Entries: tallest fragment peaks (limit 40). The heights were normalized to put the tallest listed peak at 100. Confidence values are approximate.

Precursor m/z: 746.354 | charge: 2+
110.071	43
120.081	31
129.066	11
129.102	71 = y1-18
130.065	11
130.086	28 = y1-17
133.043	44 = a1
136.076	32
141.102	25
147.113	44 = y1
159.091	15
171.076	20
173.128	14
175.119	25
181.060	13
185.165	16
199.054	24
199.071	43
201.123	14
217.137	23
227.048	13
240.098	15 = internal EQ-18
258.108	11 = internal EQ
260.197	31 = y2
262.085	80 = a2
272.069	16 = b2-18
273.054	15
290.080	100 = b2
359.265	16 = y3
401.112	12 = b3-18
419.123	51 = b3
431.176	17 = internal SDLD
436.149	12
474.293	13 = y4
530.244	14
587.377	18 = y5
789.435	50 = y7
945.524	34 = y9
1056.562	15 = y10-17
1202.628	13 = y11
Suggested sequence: C[Carbamidomethyl]EEQGVSDLDVLK 99%
PTMs: carbamidomethylation on C1 | Calculated monoisotopic mass: 1490.6923 Da | Explained intensity: 62% | Bonds covered: 9 of 12 | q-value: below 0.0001 | Source protein: YfcL protein (VSAL_I2172, B6EII7) | Protein's organism: Aliivibrio salmonicida | Observed mass: 1490.693 Da | Residues whose order the peaks leave open: C1-E2, G5-V6, S7-D8

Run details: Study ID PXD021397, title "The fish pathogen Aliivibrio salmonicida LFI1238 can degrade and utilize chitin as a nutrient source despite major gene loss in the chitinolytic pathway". The sample was obtained from Aliivibrio salmonicida LFI1238. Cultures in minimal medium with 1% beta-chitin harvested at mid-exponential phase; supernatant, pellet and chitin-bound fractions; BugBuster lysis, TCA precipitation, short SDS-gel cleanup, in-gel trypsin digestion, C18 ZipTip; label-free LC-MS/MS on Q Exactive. Sample conditions: strain: LFI1238; medium: minimal medium with 1% beta-chitin as sole carbon source; time: mid-exponential phase. Peptides were produced with trypsin as the protease. Setup: Q Exactive, HCD.